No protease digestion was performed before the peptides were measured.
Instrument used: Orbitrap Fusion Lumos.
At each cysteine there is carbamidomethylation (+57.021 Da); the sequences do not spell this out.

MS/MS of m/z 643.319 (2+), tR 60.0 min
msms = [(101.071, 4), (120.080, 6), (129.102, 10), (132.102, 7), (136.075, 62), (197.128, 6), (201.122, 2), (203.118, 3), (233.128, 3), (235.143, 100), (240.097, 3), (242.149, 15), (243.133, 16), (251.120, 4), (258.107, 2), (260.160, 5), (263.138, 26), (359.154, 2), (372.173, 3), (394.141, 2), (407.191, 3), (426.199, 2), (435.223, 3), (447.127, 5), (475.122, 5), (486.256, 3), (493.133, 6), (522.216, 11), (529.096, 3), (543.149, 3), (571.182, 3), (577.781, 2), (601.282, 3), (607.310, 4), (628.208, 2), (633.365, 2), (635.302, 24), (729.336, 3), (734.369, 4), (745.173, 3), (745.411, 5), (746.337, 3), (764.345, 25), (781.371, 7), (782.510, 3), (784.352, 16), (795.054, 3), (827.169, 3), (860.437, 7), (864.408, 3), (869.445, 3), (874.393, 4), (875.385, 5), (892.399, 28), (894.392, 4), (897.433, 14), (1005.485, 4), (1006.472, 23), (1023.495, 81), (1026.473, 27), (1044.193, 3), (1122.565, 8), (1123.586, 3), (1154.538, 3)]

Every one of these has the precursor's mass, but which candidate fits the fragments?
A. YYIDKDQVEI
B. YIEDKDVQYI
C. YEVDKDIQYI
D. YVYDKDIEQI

D

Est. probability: 99%
Fragment assignments: 101.071: Imm-Q, 132.102: y1+, 136.075: Imm-Y, 235.143: a2+, 240.097: int. EQ-H2O, 242.149: y2-H2O+, 243.133: y2-NH3+, 258.107: int. EQ, 260.160: y2+, 263.138: b2+, 359.154: int. DKD, 372.173: y3-NH3+, 407.191: int. YDK, 426.199: b3+, 486.256: int. KDIE, 522.216: int. YDKD, 745.411: y6+, 784.352: b6+, 860.437: y7+, 869.445: a7+, 897.433: b7+, 1005.485: y8-H2O+, 1006.472: y8-NH3+, 1023.495: y8+, 1026.473: b8+, 1122.565: y9+, 1154.538: b9+